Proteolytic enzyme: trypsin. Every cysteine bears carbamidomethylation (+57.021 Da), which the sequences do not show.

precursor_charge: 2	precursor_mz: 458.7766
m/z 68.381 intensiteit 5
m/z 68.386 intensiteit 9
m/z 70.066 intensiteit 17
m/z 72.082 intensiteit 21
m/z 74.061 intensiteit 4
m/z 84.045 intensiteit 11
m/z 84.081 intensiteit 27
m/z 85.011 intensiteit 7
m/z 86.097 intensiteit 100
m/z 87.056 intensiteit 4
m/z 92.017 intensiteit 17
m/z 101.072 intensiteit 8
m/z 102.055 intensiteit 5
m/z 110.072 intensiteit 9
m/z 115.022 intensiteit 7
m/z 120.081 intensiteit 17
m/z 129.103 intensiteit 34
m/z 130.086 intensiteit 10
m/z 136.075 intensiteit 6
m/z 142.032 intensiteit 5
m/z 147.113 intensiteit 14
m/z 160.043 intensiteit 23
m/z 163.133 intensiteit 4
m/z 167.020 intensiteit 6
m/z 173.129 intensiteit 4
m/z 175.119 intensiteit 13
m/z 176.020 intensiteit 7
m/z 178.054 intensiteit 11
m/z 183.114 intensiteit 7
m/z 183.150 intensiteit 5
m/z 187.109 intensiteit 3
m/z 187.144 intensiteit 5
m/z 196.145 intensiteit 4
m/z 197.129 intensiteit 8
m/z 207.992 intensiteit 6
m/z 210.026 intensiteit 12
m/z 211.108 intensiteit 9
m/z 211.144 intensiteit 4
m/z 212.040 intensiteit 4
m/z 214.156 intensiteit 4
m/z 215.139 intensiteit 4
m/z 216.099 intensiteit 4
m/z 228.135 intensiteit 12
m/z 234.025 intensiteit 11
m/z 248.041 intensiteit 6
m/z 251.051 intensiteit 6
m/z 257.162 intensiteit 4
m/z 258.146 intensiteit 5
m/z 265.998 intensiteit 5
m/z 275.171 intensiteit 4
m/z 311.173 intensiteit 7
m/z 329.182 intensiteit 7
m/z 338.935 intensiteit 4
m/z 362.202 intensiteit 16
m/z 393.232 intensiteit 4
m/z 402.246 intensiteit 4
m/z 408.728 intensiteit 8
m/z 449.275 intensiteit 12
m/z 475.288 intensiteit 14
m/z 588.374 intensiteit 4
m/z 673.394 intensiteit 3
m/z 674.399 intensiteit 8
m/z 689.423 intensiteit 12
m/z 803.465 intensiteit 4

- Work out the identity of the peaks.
  y1 at 147.113, y2 at 275.171, y3 at 362.202, y4 at 475.288, y5 at 588.374, y6 at 689.423, y7 at 803.465, b2 at 228.135, b3 at 329.182, y1-H2O at 129.103, y1-NH3 at 130.086, y2-H2O at 257.162, y2-NH3 at 258.146, y7-H2O++ at 393.232, b2-NH3 at 211.108, b3-H2O at 311.173, imm. T at 74.061, imm. Q-NH3 at 84.045, imm. K-NH3 at 84.081, imm. L/I at 86.097, imm. N at 87.056, imm. Q at 101.072

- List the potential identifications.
  LNTILSQK, probability 99%

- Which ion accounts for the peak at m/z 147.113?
  m/z 147.113 represents y1, namely the last residue (K), charge 1+.

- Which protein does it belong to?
  Kinesin-like protein KIN-13B (KIN13B, Q940Y8), residues 647 to 654 (not unique: other genes encoding it, 1).

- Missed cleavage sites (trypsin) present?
  Missed cleavages: none.

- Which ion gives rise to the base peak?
  For m/z 86.097, the assignment is imm. L/I: the immonium ion of leucine or isoleucine.